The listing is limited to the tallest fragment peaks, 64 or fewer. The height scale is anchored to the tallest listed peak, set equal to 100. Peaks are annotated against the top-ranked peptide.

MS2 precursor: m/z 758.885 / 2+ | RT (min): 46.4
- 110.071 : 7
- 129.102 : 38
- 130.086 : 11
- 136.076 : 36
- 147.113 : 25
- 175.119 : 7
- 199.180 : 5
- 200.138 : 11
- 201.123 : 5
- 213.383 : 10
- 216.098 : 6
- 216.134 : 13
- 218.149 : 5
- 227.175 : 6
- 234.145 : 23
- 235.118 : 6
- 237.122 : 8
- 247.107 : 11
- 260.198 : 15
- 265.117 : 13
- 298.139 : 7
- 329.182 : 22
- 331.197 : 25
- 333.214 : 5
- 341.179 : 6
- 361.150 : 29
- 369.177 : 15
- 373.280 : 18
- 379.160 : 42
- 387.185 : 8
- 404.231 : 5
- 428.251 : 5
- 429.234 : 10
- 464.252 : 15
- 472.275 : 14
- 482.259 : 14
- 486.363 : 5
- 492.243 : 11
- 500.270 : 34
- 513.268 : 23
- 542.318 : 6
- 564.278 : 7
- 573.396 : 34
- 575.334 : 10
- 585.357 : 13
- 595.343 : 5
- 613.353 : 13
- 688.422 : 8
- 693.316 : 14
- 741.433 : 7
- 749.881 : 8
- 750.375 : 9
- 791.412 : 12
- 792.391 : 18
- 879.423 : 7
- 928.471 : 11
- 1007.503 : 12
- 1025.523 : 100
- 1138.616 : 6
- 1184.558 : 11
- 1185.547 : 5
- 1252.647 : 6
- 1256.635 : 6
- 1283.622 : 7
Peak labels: [(147.11, "y1 +K"), (234.15, "y2 +S"), (333.21, "y3 +V"), (575.33, "y5 +IE"), (791.41, "y7 +TD"), (928.47, "y8 +H"), (1025.52, "y9 +P"), (513.27, "y9(2+)"), (1138.62, "y10 +L"), (1252.65, "y11 +N"), (265.12, "b2 +YT"), (379.16, "b3 +N"), (492.24, "b4 +L"), (1184.56, "b10"), (1283.62, "b11 +V"), (129.10, "y1-H2O"), (130.09, "y1-NH3"), (216.13, "y2-H2O"), (1007.50, "y9-H2O"), (247.11, "b2-H2O"), (361.15, "b3-H2O"), (237.12, "a2"), (464.25, "a4"), (749.88, "parent-H2O(2+)"), (750.38, "parent-NH3(2+)"), (216.10, "internal-TN"), (235.12, "internal-PH"), (329.18, "internal-TNL"), (429.23, "internal-IEVS"), (564.28, "internal-PHTDI"), (693.32, "internal-PHTDIE"), (110.07, "imm. H"), (136.08, "imm. Y")]
Candidates:
* YTNLPHTDIEVSK (very high, 99%)
Mods: none
Molecular formula: C67H105N17O23
Theoretical neutral mass: 1515.7569 Da
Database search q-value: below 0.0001
Measured neutral mass: 1515.755 Da

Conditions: Sample organism: Maribacter sp. MAR_2009_72. Sample conditions: strain: MAR_2009_72 (DSM 29384); material: cells; medium: HaHa_100V with 0.3 g/L casamino acids; treatment: galactose; dose: 2 g/L; time: harvest at OD600 0.25. Digestion: trypsin. Mass spectrometer: Q Exactive HF. Fragmentation method: HCD.